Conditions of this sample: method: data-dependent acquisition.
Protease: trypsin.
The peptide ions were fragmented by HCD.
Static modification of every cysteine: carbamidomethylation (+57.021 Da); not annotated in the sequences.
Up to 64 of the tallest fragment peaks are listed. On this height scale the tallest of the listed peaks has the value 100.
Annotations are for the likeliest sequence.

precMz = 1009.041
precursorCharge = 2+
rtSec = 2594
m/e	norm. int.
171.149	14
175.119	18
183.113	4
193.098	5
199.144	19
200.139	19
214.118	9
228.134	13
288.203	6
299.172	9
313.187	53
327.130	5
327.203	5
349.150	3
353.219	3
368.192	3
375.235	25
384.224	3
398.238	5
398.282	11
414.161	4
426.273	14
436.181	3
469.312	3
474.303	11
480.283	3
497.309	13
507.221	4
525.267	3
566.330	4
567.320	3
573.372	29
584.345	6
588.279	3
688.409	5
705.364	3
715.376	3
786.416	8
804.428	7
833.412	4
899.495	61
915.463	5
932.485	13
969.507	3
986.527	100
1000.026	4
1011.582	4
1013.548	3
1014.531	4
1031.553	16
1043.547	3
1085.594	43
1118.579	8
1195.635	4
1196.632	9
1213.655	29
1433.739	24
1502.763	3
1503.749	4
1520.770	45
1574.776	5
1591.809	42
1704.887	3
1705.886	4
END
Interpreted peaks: none made
Candidate: unidentified